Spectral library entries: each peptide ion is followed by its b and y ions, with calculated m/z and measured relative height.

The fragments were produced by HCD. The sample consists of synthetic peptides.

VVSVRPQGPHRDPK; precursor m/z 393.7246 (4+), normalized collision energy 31
147.113 = 20 <y1>
199.144 = 10 <b2>
244.166 = 100 <y2>
375.206 = 1 <y6²⁺>
458.585 = 4 <y12³⁺>
491.608 = 2 <y13³⁺>
515.294 = 1 <y4>
516.273 = 1 <y9²⁺>
594.323 = 3 <y10²⁺>
643.857 = 3 <y11²⁺>
652.353 = 1 <y5>
687.373 = 11 <y12²⁺>
749.405 = 1 <y6>
806.427 = 1 <y7>
1031.538 = 1 <y9>

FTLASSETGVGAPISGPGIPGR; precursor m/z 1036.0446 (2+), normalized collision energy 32
175.119 = 9 <y1>
232.140 = 3 <y2>
249.123 = 10 <b2>
329.193 = 100 <y3>
362.207 = 6 <b3>
433.245 = 7 <b4>
442.277 = 2 <y4>
499.299 = 2 <y5>
520.277 = 3 <b5>
596.352 = 14 <y6>
653.373 = 15 <y7>
736.351 = 2 <b7>
740.405 = 19 <y8>
837.399 = 1 <b8>
853.489 = 2 <y9>
894.420 = 3 <b9>
950.542 = 75 <y10>
993.489 = 2 <b10>
1021.579 = 15 <y11>
1050.510 = 2 <b11>
1078.600 = 73 <y12>
1121.547 = 2 <b12>
1177.669 = 13 <y13>
1234.690 = 30 <y14>
1335.738 = 26 <y15>
1464.781 = 10 <y16>
1551.812 = 12 <y17>
1638.845 = 14 <y18>
1709.882 = 3 <y19>

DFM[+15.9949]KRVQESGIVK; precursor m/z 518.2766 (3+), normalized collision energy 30
147.113 = 100 <y1>
246.181 = 30 <y2>
263.103 = 17 <b2>
347.671 = 5 <b5²⁺>
359.265 = 1 <y3>
397.205 = 3 <b6²⁺>
410.138 = 7 <b3>
416.287 = 2 <y4>
461.234 = 4 <b7²⁺>
508.298 = 26 <y9²⁺>
525.755 = 7 <b8²⁺>
569.271 = 3 <b9²⁺>
572.346 = 46 <y10²⁺>
597.782 = 43 <b10²⁺>
632.361 = 10 <y6>
645.864 = 50 <y11²⁺>
654.324 = 49 <b11²⁺>
703.858 = 20 <b12²⁺>
719.398 = 4 <y12²⁺>
760.420 = 4 <y7>
793.403 = 3 <b6>
859.488 = 3 <y8>
921.461 = 2 <b7>
1194.557 = 4 <b10>
1307.641 = 3 <b11>

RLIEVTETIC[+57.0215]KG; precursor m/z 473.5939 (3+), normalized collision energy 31
204.134 = 21 <y2>
270.192 = 7 <b2>
356.721 = 6 <b6²⁺>
364.165 = 44 <y3>
383.277 = 18 <b3>
477.249 = 13 <y4>
512.319 = 100 <b4>
578.297 = 22 <y5>
611.388 = 47 <b5>
707.339 = 12 <y6>
712.435 = 11 <b6>
808.387 = 9 <y7>
841.478 = 15 <b7>

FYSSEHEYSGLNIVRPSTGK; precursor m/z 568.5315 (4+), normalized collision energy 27
147.113 = 1 <y1>
204.134 = 1 <y2>
305.182 = 1 <y3>
311.139 = 7 <b2>
372.722 = 1 <y7²⁺>
398.171 = 1 <b3>
429.264 = 1 <y8²⁺>
440.677 = 1 <b7²⁺>
486.285 = 1 <y9²⁺>
489.267 = 1 <y5>
542.827 = 1 <y10²⁺>
553.293 = 4 <y15³⁺>
571.338 = 2 <y11²⁺>
596.308 = 1 <y16³⁺>
614.854 = 3 <y12²⁺>
625.318 = 6 <y17³⁺>
645.368 = 1 <y6>
654.329 = 100 <y18³⁺>
696.386 = 5 <y13²⁺>
708.683 = 28 <y19³⁺>
709.004 = 31 <b19³⁺>
744.436 = 2 <y7>
760.907 = 4 <y14²⁺>
829.436 = 2 <y15²⁺>
857.520 = 1 <y8>
893.958 = 1 <y16²⁺>
937.474 = 1 <y17²⁺>
971.563 = 1 <y9>

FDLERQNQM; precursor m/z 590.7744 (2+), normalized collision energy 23
150.058 = 14 <y1>
263.103 = 42 <b2>
278.117 = 17 <y2>
376.187 = 13 <b3>
392.160 = 9 <y3>
395.198 = 2 <b6²⁺>
452.220 = 15 <b7²⁺>
459.727 = 15 <y7²⁺>
505.229 = 9 <b4>
516.249 = 100 <b8²⁺>
517.240 = 5 <y8²⁺>
520.218 = 3 <y4>
661.330 = 15 <b5>
676.320 = 22 <y5>
789.389 = 19 <b6>
805.362 = 25 <y6>
903.432 = 38 <b7>
918.446 = 35 <y7>
1031.490 = 20 <b8>
1033.473 = 15 <y8>

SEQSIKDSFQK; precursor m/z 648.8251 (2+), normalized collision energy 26
147.113 = 56 <y1>
217.082 = 46 <b2>
275.171 = 21 <y2>
345.140 = 30 <b3>
422.240 = 6 <y3>
432.173 = 28 <b4>
476.759 = 4 <y8²⁺>
509.272 = 48 <y4>
540.788 = 100 <y9²⁺>
545.257 = 14 <b5>
575.772 = 8 <b10²⁺>
605.309 = 20 <y10²⁺>
624.299 = 34 <y5>
752.394 = 60 <y6>
788.378 = 38 <b7>
865.478 = 22 <y7>
875.411 = 11 <b8>
952.510 = 45 <y8>
1022.479 = 18 <b9>
1080.568 = 14 <y9>
1150.537 = 20 <b10>

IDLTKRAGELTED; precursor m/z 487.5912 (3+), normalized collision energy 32
134.045 = 100 <y1>
229.118 = 37 <b2>
263.087 = 6 <y2>
342.202 = 7 <b3>
364.135 = 2 <y3>
428.256 = 1 <b8²⁺>
443.250 = 3 <b4>
492.777 = 19 <b9²⁺>
549.319 = 14 <b10²⁺>
560.286 = 1 <y10²⁺>
599.843 = 14 <b11²⁺>
616.828 = 3 <y11²⁺>
664.364 = 12 <b12²⁺>
674.341 = 5 <y12²⁺>
727.446 = 3 <b6>
855.505 = 1 <b8>
984.547 = 13 <b9>
1097.631 = 2 <b10>
1198.679 = 1 <b11>

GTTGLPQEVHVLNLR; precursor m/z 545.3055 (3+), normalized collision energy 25
159.076 = 4 <b2>
175.119 = 1 <y1>
260.124 = 1 <b3>
288.203 = 1 <y2>
317.146 = 2 <b4>
376.232 = 2 <y6²⁺>
425.767 = 1 <y7²⁺>
430.230 = 3 <b5>
490.288 = 1 <y8²⁺>
515.330 = 2 <y4>
527.282 = 1 <b6>
554.317 = 2 <y9²⁺>
602.844 = 100 <y10²⁺>
614.398 = 2 <y5>
659.385 = 7 <y11²⁺>
687.896 = 18 <y12²⁺>
738.420 = 18 <y13²⁺>
751.457 = 4 <y6>
850.526 = 1 <y7>
979.568 = 2 <y8>
1107.627 = 1 <y9>
1204.680 = 1 <y10>

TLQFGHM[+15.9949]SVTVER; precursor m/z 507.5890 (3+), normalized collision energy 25
175.119 = 4 <y1>
215.139 = 43 <b2>
252.642 = 1 <y4²⁺>
304.162 = 3 <y2>
343.198 = 9 <b3>
403.230 = 5 <y3>
419.210 = 2 <y7²⁺>
459.711 = 1 <b8²⁺>
487.740 = 14 <y8²⁺>
490.266 = 2 <b4>
504.278 = 32 <y4>
509.245 = 1 <b9²⁺>
516.251 = 22 <y9²⁺>
559.769 = 1 <b10²⁺>
589.785 = 73 <y10²⁺>
603.346 = 4 <y5>
653.814 = 100 <y11²⁺>
690.378 = 10 <y6>
710.356 = 11 <y12²⁺>
837.413 = 7 <y7>
918.414 = 1 <b8>
974.472 = 1 <y8>
1031.494 = 2 <y9>

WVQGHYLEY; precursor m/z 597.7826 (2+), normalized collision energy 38
182.081 = 100 <y1>
286.155 = 21 <b2>
304.651 = 3 <b5²⁺>
311.124 = 5 <y2>
414.214 = 17 <b3>
424.208 = 3 <y3>
455.209 = 1 <y7²⁺>
471.235 = 20 <b4>
587.271 = 2 <y4>
608.294 = 25 <b5>
724.330 = 8 <y5>
771.357 = 13 <b6>
781.352 = 3 <y6>
884.441 = 5 <b7>
909.410 = 2 <y7>
1008.479 = 2 <y8>
1013.484 = 2 <b8>